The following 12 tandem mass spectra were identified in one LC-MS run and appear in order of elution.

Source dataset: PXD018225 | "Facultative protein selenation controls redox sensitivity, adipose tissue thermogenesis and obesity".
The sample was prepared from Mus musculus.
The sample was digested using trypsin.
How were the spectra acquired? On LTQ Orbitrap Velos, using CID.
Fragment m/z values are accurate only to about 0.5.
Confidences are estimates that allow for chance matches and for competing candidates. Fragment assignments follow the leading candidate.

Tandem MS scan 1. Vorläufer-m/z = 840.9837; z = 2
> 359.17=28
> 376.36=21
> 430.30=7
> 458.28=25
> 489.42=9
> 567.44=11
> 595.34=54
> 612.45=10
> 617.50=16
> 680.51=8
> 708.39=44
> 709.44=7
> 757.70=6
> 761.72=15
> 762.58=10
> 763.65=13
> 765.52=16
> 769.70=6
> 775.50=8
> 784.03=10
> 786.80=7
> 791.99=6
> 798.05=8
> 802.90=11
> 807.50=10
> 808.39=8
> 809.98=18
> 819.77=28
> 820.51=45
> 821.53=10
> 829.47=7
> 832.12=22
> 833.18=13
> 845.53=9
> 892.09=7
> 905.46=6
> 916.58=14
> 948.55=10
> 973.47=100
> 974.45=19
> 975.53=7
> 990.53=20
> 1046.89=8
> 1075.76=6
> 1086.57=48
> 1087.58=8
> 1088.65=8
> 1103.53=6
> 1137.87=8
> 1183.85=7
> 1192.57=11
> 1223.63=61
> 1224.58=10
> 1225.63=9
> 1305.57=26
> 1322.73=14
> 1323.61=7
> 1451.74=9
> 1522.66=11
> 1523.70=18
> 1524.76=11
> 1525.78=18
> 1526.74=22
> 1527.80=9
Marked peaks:
376.36 y1 +K[+229.1629]
489.42 y2 +L
617.50 y4 +GA
845.53 y5 +C[+125.0477]
916.58 y6 +A
973.47 y7 +G
1086.57 y8 +L
1223.63 y9 +H
612.45 y9++
1322.73 y10 +V
359.17 b1 +[+229.1629]-E
458.28 b2 +V
595.34 b3 +H
708.39 b4 +L
765.52 b5 +G
1192.57 b9
1103.53 b8-H2O
430.30 a2
567.44 a3
680.51 a4
832.12 precursor-H2O++
709.44 b4 isotope
974.45 y7 isotope
1087.58 y8 isotope
1224.58 y9 isotope
1323.61 y10 isotope
Peptide: [+229.1629]-EVHLGAC[+125.0477]GALK[+229.1629] (confidence 99%)
Modifications: a TMT 6/10/11-plex tag on the N-terminus, N-ethylmaleimide on C7 and a TMT 6/10/11-plex tag on K11; Chemical formula: C69[13C]8H127N17[15N]2O20S; Intensity explained: 56%; Stretches of unproven order: G8-A9

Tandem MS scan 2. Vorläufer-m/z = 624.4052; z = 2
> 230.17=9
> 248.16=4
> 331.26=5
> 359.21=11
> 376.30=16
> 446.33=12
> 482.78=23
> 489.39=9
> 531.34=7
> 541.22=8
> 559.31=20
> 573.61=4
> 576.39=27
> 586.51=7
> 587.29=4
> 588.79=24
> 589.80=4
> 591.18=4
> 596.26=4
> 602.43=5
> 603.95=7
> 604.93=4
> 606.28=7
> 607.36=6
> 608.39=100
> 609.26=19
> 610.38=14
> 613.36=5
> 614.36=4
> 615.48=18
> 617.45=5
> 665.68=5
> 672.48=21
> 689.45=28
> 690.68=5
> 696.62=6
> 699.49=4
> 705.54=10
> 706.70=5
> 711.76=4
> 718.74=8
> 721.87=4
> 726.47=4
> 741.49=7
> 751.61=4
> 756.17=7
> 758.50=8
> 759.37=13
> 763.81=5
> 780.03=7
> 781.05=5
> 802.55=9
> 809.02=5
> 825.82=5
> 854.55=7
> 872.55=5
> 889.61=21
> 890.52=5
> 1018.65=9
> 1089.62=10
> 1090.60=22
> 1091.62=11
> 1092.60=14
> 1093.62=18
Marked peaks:
376.30 y1 +K[+229.1629]
489.39 y2 +L
576.39 y3 +S
689.45 y4 +I
802.55 y5 +I
889.61 y6 +S
359.21 b1 +[+229.1629]-E
446.33 b2 +S
559.31 b3 +I
759.37 b5 +IS
541.22 b3-H2O
741.49 b5-H2O
854.55 b6-H2O
331.26 a1
531.34 a3
672.48 b4 or y4-NH3
615.48 precursor-H2O++
890.52 y6 isotope
Peptide: [+229.1629]-ESIISLK[+229.1629] (confidence 99%)
Modifications: a TMT 6/10/11-plex tag on the N-terminus and a TMT 6/10/11-plex tag on K7; Chemical formula: C51[13C]8H104N10[15N]2O16; Intensity explained: 35%; Taxon: Mus musculus; Stretches of unproven order: none

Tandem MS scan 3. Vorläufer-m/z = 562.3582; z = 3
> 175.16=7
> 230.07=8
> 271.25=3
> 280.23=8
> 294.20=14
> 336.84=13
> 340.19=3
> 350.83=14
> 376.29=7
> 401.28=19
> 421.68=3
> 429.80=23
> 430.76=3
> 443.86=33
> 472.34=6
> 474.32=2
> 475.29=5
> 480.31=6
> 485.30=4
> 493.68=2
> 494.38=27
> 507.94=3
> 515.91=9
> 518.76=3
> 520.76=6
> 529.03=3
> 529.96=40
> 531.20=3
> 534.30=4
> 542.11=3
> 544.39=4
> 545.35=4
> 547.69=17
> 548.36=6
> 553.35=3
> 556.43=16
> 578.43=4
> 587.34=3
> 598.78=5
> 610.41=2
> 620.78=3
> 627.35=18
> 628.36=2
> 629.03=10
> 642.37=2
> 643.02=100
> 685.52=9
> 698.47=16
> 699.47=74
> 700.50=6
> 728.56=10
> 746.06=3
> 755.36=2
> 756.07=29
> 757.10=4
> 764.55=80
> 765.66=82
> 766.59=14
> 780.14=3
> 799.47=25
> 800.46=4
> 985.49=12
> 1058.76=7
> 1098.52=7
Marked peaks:
175.16 y1 +R
401.28 y3 +LL
627.35 y5 +PE
698.47 y6 +A
799.47 y7 +T
985.49 y8 +W
1098.52 y9 +L
587.34 b1 +[+229.1629]-K[+229.1629]
294.20 b1++
350.83 b2++ +L
443.86 b3++ +W
494.38 b4++ +T
1058.76 b5 +A
529.96 b5++
578.43 b6++ +P
643.02 b7++ +E
699.47 b8++ +L
756.07 b9++ +L
271.25 y2-NH3
556.43 precursor-H2O+++
628.36 y5 isotope
800.46 y7 isotope
Peptide: [+229.1629]-K[+229.1629]LWTAPELLR (confidence 99%)
Modifications: a TMT 6/10/11-plex tag on the N-terminus and a TMT 6/10/11-plex tag on K1; Chemical formula: C74[13C]8H135N17[15N]2O18; Intensity explained: 55%; Stretches of unproven order: none

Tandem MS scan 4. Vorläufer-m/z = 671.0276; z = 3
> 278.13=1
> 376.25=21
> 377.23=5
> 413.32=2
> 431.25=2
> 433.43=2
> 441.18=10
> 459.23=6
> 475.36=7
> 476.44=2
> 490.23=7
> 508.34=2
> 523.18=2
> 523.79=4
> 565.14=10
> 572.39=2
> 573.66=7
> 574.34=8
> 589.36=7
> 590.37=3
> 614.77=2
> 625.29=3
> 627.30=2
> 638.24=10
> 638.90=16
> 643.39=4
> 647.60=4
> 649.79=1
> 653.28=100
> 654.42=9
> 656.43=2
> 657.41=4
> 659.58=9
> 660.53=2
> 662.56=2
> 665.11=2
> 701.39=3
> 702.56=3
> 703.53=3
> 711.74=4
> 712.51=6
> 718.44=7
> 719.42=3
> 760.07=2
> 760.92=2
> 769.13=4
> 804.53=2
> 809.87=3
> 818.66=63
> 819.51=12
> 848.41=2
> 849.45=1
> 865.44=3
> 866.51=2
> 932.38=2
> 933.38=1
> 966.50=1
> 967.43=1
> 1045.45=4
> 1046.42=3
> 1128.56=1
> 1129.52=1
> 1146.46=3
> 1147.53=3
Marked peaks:
376.25 y1 +K[+229.1629]
589.36 y3 +NV
865.44 y5 +FE
966.50 y6 +T
932.38 b6
1045.45 b7 +L
818.66 b12++
701.39 y4-NH3
638.24 b9-H2O++
565.14 b8-H2O++ or b8-NH3++
377.23 y1 isotope
590.37 y3 isotope
866.51 y5 isotope
933.38 b6 isotope
1046.42 b7 isotope
Peptide: [+229.1629]-ASSTC[+125.0477]QLTFENVK[+229.1629] (confidence 90%)
Modifications: a TMT 6/10/11-plex tag on the N-terminus, N-ethylmaleimide on C5 and a TMT 6/10/11-plex tag on K13; Chemical formula: C82[13C]8H145N19[15N]2O28S; Intensity explained: 32%; Taxon: Mus musculus; Stretches of unproven order: A1-Q6, F9-E10, N11-V12

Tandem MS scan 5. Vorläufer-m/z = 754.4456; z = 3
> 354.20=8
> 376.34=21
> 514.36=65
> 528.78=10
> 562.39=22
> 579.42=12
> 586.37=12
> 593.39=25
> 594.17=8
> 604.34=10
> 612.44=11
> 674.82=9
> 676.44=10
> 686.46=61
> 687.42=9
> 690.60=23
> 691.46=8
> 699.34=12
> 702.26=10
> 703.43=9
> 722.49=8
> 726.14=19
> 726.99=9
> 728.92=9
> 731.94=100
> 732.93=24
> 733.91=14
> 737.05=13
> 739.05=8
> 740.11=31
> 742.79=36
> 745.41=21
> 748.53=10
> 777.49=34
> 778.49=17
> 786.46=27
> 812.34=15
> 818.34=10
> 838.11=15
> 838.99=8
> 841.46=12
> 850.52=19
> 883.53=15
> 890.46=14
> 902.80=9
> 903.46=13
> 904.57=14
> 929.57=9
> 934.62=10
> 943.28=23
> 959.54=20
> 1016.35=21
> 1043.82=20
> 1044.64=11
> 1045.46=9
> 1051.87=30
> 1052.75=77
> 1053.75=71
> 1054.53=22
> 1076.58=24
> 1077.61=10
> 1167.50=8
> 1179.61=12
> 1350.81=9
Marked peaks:
376.34 y1 +K[+229.1629]
562.39 y2 +W
777.49 y4 +SQ
890.46 y5 +L
1076.58 y7 +GE
959.54 y12++
586.37 b3 +[+229.1629]-NIE
528.78 b5++ +K[+229.1629]L
593.39 b6++ +E
686.46 b8++ +GE
742.79 b9++ +L
786.46 b10++ +S
850.52 b11++ +Q
934.62 b12-H2O++
748.53 precursor-H2O+++
778.49 y4 isotope
1077.61 y7 isotope
Peptide: [+229.1629]-NIEK[+229.1629]LEGELSQWK[+229.1629] (confidence 99%)
Modifications: a TMT 6/10/11-plex tag on the N-terminus, a TMT 6/10/11-plex tag on K4 and a TMT 6/10/11-plex tag on K13; Chemical formula: C94[13C]12H172N21[15N]3O29; Intensity explained: 29%; Taxon: Mus musculus; Stretches of unproven order: I2-E3, K4-L5, G7-E8

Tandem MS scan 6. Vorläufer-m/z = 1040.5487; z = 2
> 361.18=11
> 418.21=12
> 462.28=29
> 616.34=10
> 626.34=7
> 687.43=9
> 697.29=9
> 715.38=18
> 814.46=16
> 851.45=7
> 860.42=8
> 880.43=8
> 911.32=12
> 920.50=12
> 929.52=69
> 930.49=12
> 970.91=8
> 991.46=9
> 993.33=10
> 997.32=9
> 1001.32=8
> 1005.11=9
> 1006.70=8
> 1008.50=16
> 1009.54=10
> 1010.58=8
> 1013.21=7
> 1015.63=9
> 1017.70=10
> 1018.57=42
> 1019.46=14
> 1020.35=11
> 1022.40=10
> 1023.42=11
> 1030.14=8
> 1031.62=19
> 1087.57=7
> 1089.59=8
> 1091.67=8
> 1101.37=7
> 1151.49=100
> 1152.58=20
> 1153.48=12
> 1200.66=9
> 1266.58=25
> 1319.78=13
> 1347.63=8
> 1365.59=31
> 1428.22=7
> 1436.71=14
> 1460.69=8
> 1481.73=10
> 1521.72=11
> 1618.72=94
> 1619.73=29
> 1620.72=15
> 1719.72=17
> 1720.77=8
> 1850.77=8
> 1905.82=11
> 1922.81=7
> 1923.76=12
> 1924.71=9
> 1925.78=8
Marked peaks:
880.43 y7
993.33 y8 +L
1151.49 y10 +TG
1266.58 y11 +D
1365.59 y12 +V
1521.72 y14 +GV
1618.72 y15 +P
1719.72 y16 +T
860.42 y16++
361.18 b1 +[+229.1629]-M
462.28 b2 +T
616.34 b4 +PG
715.38 b5 +V
814.46 b6 +V
929.52 b7 +D
1087.57 b9 +TG
1200.66 b10 +L
1460.69 b12 +FI
1905.82 b16
851.45 y16-H2O++
697.29 b5-H2O
911.32 b7-H2O
687.43 a5
1031.62 precursor-H2O++
930.49 b7 isotope
1152.58 y10 isotope
1619.73 y15 isotope
1720.77 y16 isotope
Peptide: [+229.1629]-MTPGVVDTGLFINMAER (confidence 99%)
Modifications: a TMT 6/10/11-plex tag on the N-terminus; Chemical formula: C88[13C]4H151N22[15N]O27S2; Intensity explained: 62%; Taxon: Mus musculus; Stretches of unproven order: T8-G9, F11-I12, N13-E16

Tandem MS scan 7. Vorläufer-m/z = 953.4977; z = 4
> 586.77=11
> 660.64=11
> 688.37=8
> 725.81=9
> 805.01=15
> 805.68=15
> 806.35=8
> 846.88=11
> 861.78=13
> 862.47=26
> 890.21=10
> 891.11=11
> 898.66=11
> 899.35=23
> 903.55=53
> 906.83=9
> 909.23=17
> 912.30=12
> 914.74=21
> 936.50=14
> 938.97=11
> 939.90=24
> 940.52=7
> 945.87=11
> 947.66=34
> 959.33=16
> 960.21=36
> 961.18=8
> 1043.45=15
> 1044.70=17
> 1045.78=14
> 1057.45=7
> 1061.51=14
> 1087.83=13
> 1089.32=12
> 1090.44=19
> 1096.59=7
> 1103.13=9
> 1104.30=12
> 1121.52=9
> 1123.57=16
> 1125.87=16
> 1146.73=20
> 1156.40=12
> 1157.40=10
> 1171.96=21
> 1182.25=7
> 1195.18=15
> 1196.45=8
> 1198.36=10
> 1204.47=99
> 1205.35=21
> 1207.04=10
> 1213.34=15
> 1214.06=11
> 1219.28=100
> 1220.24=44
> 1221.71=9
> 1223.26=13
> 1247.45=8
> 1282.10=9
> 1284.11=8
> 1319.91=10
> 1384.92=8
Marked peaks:
1043.45 y4
959.33 b6
805.01 b9++ +EYK[+229.1629]
890.21 b11++ +LG
947.66 b12++ +D
1384.92 b19++
Peptide: [+229.1629]-SQGC[+125.0477]NDEYK[+229.1629]LGDPEELMFQYFK[+229.1629]K[+229.1629] (confidence 90%)
Modifications: a TMT 6/10/11-plex tag on the N-terminus, N-ethylmaleimide on C4, a TMT 6/10/11-plex tag on K9, a TMT 6/10/11-plex tag on K22 and a TMT 6/10/11-plex tag on K23; Chemical formula: C161[13C]16H268N34[15N]4O50S2; Intensity explained: 9%; Taxon: Mus musculus; Stretches of unproven order: S1-D6, E7-K9, L10-G11, P13-Q19, Y20-K23

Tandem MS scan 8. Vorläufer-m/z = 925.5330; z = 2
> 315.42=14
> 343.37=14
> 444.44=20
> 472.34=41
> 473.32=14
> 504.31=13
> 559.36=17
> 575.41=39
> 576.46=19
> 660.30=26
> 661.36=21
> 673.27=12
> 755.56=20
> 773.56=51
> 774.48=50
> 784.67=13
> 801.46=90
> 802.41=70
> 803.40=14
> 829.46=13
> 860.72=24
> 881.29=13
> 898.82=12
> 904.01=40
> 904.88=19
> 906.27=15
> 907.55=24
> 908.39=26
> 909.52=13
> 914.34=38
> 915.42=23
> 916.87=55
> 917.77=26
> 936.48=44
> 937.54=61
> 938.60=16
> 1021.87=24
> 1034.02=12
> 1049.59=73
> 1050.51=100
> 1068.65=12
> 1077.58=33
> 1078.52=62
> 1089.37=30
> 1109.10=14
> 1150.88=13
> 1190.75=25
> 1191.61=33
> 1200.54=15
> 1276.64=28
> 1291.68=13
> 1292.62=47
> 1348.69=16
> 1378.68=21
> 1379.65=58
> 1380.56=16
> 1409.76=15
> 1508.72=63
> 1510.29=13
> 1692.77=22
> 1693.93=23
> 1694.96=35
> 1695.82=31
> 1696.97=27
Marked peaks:
575.41 y5
801.46 y7 +PE
914.34 y8 +L
1077.58 y9 +Y
1190.75 y10 +L
1291.68 y11 +T
1378.68 y12 +S
343.37 b1 +[+229.1629]-L
472.34 b2 +E
559.36 b3 +S
660.30 b4 +T
773.56 b5 +L
936.48 b6 +Y
1049.59 b7 +L
755.56 b5-H2O
444.44 a2
916.87 precursor-H2O++
473.32 b2 isotope
576.46 y5 isotope
915.42 y8 isotope
Peptide: [+229.1629]-LESTLYLPELSLSR (confidence 99%)
Modifications: a TMT 6/10/11-plex tag on the N-terminus; Chemical formula: C81[13C]4H141N18[15N]O26; Intensity explained: 36%; Taxon: Mus musculus; Stretches of unproven order: P8-E9, L10-R14

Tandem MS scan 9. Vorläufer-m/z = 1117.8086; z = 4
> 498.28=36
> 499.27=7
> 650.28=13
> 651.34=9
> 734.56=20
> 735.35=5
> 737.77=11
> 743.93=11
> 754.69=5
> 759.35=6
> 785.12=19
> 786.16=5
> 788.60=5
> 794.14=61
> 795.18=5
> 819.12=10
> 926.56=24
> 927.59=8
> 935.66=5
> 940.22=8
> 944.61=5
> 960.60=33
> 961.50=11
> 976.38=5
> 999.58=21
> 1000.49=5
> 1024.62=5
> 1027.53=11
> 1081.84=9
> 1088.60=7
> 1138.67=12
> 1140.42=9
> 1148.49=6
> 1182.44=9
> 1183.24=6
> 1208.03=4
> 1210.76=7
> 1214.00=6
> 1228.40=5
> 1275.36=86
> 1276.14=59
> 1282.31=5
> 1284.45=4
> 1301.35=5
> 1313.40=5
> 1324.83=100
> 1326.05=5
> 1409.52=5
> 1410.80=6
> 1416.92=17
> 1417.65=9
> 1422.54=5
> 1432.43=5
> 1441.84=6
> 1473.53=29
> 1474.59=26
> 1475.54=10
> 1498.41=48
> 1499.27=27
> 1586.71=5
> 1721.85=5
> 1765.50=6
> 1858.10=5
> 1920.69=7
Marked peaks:
498.28 y4
1027.53 y8
1473.53 y11 +PWY
737.77 y11++
819.12 y12++ +Y
960.60 y14++ +PW
1441.84 y24++
1313.40 y35+++
935.66 b7
1586.71 b14
794.14 b14++
926.56 b17++ +PPA
1081.84 b20++ +PTL
1138.67 b21++ +L
1275.36 b24++ +SGE
1416.92 b26++ +PW
1498.41 b27++ +Y
1858.10 b32++
734.56 b13-H2O++
785.12 b14-H2O++
650.28 b11++ or a4
1182.44 b22++ or b10-H2O
499.27 y4 isotope
1474.59 y11 isotope
Peptide: [+229.1629]-DADFGTVHGAVSVTPPAPTLLSGEPWYPWYSWQQPPER (confidence 90%)
Modifications: a TMT 6/10/11-plex tag on the N-terminus; Chemical formula: C206[13C]4H296N49[15N]O59; Intensity explained: 54%; Taxon: Mus musculus; Stretches of unproven order: D1-D3, F4-V7, H8-T14, P15-A17, P18-L20, S22-E24, P25-W26, P28-Y30, S31-W32, P35-R38

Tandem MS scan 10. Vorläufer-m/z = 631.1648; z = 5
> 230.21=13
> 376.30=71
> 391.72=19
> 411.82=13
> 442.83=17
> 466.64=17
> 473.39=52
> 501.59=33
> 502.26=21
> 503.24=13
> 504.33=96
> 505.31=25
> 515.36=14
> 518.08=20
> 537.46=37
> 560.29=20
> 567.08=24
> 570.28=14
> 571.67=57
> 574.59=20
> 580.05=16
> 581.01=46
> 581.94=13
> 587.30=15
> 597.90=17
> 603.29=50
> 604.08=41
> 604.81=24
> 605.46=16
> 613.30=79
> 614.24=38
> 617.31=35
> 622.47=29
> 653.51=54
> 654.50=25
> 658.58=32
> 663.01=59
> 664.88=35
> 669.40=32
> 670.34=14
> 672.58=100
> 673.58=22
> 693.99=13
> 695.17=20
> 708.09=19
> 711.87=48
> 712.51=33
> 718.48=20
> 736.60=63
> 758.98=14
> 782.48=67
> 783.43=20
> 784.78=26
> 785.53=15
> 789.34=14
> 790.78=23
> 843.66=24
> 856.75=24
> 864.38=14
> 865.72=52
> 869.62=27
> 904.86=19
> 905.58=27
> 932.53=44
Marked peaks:
376.30 y1 +K[+229.1629]
504.33 y2 +Q
617.31 y3 +L
718.48 y4 +T
789.34 y5 +A
672.58 y11++
708.09 y12++ +A
865.72 y15++ +PFA
669.40 b5
782.48 b6 +I
869.62 b15++
502.26 y7++ or b8++
505.31 y2 isotope
670.34 b5 isotope
783.43 b6 isotope
Peptide: [+229.1629]-IPTAGIYGASYVPFAAPATATIATLQK[+229.1629] (confidence 90%)
Modifications: a TMT 6/10/11-plex tag on the N-terminus and a TMT 6/10/11-plex tag on K27; Chemical formula: C142[13C]8H237N31[15N]2O40; Intensity explained: 30%; Taxon: Mus musculus; Stretches of unproven order: I1-G5, Y7-V12, P13-A15, P17-I22

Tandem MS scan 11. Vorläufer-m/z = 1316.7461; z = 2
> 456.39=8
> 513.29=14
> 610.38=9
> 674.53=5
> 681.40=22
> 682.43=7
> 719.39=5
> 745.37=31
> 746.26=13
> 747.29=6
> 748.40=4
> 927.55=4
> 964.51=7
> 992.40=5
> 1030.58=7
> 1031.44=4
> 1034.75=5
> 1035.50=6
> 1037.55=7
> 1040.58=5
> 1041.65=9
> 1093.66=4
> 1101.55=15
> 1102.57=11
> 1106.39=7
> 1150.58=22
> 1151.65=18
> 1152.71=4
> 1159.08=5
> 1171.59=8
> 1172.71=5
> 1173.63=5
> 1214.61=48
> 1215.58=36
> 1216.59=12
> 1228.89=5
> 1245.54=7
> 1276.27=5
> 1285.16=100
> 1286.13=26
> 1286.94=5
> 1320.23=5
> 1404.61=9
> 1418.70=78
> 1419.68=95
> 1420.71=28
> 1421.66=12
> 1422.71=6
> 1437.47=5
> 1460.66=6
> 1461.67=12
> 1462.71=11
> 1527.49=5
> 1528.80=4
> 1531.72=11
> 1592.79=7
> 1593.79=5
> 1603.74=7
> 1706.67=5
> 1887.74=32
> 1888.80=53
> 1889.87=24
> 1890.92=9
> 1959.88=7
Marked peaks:
719.39 y4
964.51 y6 +MN
1418.70 y10
1531.72 y11 +I
1887.74 y15
456.39 b2 +[+229.1629]-IL
674.53 b4 +M[+15.9949]A
745.37 b5 +A
1030.58 b8 +PGM
1101.55 b9 +A
1214.61 b10 +I
746.26 b5 isotope
1031.44 b8 isotope
1102.57 b9 isotope
1215.58 b10 isotope
Peptide: [+229.1629]-ILM[+15.9949]AAPGMAIPPFIMNTLEK[+229.1629] (confidence 90%)
Modifications: a TMT 6/10/11-plex tag on the N-terminus, oxidation on M3 and a TMT 6/10/11-plex tag on K20; Chemical formula: C115[13C]8H204N24[15N]2O30S3; Intensity explained: 32%; Taxon: Mus musculus; Stretches of unproven order: I1-L2, M3-A4, P6-M8, P11-I14, M15-N16, T17-K20

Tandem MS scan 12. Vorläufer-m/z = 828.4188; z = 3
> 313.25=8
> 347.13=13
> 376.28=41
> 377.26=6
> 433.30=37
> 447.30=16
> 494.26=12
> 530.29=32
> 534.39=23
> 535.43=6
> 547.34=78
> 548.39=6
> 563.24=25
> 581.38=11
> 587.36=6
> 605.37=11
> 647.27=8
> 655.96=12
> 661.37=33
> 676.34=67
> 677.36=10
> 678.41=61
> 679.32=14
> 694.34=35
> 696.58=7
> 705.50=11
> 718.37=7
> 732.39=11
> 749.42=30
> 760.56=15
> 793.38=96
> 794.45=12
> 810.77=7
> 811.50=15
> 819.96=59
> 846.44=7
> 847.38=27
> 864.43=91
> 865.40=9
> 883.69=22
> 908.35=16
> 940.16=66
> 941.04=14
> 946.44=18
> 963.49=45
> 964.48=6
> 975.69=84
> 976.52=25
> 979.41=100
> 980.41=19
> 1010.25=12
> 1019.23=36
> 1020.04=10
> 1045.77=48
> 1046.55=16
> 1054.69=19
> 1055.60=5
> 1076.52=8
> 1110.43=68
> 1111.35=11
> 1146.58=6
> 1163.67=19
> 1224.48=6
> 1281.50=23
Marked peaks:
376.28 y1 +K[+229.1629]
447.30 y2 +A
534.39 y3 +S
605.37 y4 +A
718.37 y5 +L
760.56 b9++
883.69 b11++ +DM
940.16 b12++ +L
975.69 b13++ +A
1019.23 b14++ +S
1054.69 b15++ +A
587.36 y4-H2O
946.44 y7-H2O
1010.25 b14-H2O++
1045.77 b15-H2O++
377.26 y1 isotope
535.43 y3 isotope
Peptide: [+229.1629]-VEDLC[+125.0477]C[+125.0477]TLYDMLASAK[+229.1629] (confidence 90%)
Modifications: a TMT 6/10/11-plex tag on the N-terminus, N-ethylmaleimide on C5, N-ethylmaleimide on C6 and a TMT 6/10/11-plex tag on K16; Chemical formula: C103[13C]8H177N21[15N]2O34S3; Intensity explained: 26%; Taxon: Mus musculus; Stretches of unproven order: V1-Y9, D10-M11